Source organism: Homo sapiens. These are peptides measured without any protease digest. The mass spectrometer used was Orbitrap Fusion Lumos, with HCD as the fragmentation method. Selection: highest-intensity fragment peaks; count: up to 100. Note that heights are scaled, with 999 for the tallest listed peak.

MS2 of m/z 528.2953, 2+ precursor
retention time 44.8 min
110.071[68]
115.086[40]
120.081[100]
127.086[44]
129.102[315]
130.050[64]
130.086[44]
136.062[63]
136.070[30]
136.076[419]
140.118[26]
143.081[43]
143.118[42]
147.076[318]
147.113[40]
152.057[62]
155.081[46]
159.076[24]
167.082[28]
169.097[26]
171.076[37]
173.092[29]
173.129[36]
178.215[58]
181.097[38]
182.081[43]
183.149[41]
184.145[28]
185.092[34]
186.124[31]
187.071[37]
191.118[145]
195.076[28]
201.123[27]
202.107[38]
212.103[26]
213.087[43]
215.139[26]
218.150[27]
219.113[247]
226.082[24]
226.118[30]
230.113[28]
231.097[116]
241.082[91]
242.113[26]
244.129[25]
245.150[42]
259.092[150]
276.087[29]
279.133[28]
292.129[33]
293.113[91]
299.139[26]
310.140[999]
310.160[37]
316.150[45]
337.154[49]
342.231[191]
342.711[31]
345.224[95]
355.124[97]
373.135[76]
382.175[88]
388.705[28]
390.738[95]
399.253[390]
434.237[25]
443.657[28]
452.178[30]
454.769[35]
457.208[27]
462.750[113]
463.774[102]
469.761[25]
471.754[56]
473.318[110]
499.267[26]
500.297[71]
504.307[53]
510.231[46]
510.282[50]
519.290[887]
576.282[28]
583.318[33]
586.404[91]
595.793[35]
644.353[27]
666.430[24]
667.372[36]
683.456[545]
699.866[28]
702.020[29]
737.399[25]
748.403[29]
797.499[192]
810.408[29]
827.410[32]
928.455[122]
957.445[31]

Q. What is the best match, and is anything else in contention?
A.
1. EENPLKRGL (prob. 0.99)

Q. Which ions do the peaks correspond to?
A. 345.22 [y3] | 473.32 [y4] | 586.40 [y5] | 683.46 [y6] | 342.23 [y6++] | 797.50 [y7] | 399.25 [y7++] | 463.77 [y8++] | 259.09 [b2] | 373.14 [b3] | 434.24 [b7++] | 462.75 [b8++] | 666.43 [y6-NH3] | 390.74 [y7-NH3++] | 454.77 [y8-H2O++] | 241.08 [b2-H2O] | 355.12 [b3-H2O] | 452.18 [b4-H2O] | 231.10 [a2] | 519.29 [precursor-H2O++]

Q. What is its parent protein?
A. RNA-binding protein 5 (RBM5, P52756), residues 608 to 616.

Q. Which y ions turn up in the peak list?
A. y3, y4, y5, y6, y7 and y8.

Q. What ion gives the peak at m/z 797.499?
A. The identity of the m/z 797.499 peak is y7: the last 7 residues (NPLKRGL), charge 1+.